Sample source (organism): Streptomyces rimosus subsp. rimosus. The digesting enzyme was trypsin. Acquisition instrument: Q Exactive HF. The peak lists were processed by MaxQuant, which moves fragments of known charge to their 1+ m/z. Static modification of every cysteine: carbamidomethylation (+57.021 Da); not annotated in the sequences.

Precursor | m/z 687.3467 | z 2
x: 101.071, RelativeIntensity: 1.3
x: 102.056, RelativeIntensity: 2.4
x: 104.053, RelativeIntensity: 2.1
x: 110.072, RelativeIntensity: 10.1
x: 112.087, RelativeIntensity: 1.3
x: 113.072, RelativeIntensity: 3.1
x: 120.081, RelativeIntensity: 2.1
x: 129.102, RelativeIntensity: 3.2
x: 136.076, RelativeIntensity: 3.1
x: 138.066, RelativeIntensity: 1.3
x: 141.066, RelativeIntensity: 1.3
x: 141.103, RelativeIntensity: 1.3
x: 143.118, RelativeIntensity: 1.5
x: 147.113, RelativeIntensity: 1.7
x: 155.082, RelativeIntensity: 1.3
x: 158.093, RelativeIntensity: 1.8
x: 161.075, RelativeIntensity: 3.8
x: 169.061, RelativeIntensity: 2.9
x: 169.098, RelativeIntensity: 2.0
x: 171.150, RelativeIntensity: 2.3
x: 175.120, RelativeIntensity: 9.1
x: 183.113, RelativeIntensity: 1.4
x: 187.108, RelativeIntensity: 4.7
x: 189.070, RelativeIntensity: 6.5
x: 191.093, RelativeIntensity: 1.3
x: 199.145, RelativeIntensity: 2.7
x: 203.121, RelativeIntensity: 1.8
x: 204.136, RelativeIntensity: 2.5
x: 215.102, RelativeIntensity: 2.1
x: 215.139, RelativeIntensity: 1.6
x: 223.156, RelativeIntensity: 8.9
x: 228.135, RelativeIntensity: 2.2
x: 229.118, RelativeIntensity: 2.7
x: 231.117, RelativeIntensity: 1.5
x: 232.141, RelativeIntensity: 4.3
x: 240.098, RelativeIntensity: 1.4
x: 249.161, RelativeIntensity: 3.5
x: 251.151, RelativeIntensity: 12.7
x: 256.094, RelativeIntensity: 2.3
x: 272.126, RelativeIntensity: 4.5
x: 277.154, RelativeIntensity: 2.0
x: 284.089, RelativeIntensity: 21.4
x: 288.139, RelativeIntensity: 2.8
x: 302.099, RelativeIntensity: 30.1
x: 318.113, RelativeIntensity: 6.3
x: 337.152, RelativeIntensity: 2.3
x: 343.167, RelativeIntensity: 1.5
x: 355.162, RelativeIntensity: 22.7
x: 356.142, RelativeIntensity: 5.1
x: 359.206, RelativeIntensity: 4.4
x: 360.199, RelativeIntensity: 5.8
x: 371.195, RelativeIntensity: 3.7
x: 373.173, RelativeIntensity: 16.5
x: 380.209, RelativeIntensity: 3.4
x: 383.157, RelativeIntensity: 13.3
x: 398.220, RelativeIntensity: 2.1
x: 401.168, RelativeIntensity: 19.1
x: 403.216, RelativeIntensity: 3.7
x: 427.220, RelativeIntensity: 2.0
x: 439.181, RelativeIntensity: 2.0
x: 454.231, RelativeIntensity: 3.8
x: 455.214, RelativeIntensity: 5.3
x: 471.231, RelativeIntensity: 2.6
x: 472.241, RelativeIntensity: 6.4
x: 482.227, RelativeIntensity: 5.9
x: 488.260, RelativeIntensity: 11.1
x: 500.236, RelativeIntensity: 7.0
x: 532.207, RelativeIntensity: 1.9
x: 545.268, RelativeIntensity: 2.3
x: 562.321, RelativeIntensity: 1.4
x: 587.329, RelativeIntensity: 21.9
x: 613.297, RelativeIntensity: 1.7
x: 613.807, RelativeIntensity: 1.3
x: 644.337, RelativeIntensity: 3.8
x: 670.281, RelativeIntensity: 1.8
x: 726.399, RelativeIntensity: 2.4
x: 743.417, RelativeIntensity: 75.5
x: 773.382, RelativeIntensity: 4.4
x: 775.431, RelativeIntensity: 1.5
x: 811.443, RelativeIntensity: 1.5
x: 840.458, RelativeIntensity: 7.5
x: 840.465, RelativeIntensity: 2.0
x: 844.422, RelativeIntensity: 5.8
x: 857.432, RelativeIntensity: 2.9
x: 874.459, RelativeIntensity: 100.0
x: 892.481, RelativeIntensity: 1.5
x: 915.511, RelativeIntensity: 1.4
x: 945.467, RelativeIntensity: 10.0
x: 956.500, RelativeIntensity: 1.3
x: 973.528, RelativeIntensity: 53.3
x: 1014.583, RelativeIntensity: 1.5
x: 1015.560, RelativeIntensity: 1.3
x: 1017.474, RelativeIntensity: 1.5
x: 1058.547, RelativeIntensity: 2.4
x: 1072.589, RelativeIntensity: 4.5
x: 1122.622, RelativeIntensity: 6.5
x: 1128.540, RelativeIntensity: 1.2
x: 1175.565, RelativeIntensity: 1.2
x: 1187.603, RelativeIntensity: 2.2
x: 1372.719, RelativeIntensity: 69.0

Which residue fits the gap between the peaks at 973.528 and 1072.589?
For a gap of 99.061, the match is valine (V), with residue mass 99.068.

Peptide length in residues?
Peptide length = 13 residues.

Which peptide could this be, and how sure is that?
EGDVVMGVVQQGR
Confidence: almost certain

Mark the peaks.
101.071 is imm. Q, 102.056 is a1, 104.053 is imm. M, 112.087 is imm. R-NH3, 158.093 is y1-NH3, 161.075 is internal MG-CO, 169.061 is b2-H2O, 171.150 is internal VV-CO, 175.120 is y1, 187.108 is internal DV-CO, 189.070 is internal MG, 199.145 is internal VV, 203.121 is internal VM-CO, 215.102 is internal DV, 228.135 is internal VQ, 231.117 is internal VM, 232.141 is y2, 272.126 is internal GDV, 284.089 is b3-H2O, 288.139 is internal VMG, 302.099 is b3, 360.199 is y3, 371.195 is internal GDVV, 373.173 is a4, 383.157 is b4-H2O, 401.168 is b4, 471.231 is y4-NH3, 472.241 is a5, 482.227 is b5-H2O, 488.260 is y4, 500.236 is b5, 587.329 is y5, 743.417 is y7, 857.432 is y8-NH3, 874.459 is y8, 956.500 is y9-NH3, 973.528 is y9, 1072.589 is y10

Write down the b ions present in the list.
b3, b4 and b5.